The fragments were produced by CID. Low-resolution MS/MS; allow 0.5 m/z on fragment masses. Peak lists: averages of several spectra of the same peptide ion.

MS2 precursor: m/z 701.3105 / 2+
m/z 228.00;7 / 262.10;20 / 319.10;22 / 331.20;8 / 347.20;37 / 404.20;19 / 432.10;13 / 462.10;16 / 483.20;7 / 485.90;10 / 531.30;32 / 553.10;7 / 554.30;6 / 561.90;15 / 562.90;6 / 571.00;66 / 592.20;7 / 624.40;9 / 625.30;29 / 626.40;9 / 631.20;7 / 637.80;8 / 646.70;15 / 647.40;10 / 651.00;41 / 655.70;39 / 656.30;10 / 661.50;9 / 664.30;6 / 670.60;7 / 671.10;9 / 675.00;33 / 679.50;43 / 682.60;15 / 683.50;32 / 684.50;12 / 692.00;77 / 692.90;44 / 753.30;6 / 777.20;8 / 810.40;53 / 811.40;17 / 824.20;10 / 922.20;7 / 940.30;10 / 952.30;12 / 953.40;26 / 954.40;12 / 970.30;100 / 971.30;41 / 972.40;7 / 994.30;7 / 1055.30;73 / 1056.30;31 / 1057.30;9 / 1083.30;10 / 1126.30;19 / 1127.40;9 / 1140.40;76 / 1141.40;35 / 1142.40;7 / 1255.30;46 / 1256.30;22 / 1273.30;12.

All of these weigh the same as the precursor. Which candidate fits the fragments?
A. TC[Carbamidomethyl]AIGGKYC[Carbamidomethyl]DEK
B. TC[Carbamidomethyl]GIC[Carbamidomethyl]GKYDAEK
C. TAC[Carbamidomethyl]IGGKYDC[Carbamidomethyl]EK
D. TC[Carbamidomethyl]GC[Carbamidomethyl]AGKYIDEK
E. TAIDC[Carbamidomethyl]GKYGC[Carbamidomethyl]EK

(B)
Count the b and y ions that match: 6 for A, 20 for B, 3 for C, 9 for D and 4 for E.

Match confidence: 99%
Annotated peaks:
| m/z | ion |
|---|---|
| 347.20 | y3 |
| 462.10 | y4 |
| 625.30 | y5 |
| 753.30 | y6 |
| 810.40 | y7 |
| 970.30 | y8 |
| 485.90 | y8^2 |
| 1083.30 | y9 |
| 1140.40 | y10 |
| 571.00 | y10^2 |
| 651.00 | y11^2 |
| 262.10 | b2 |
| 319.10 | b3 |
| 432.10 | b4 |
| 592.20 | b5 |
| 777.20 | b7 |
| 940.30 | b8 |
| 1055.30 | b9 |
| 1126.30 | b10 |
| 1255.30 | b11 |
| 952.30 | y8-H2O |
| 953.40 | y8-NH3 |
| 561.90 | y10-H2O^2 |
| 631.20 | b6-H2O |
| 922.20 | b8-H2O |
| 404.20 | a4 |
| 692.00 | parent-H2O^2 |
| 626.40 | y5 13C |
| 811.40 | y7 13C |
| 954.40 | y8-NH3 13C |
| 971.30 | y8 13C |
| 1056.30 | b9 13C |
| 1127.40 | b10 13C |
| 1141.40 | y10 13C |
| 1256.30 | b11 13C |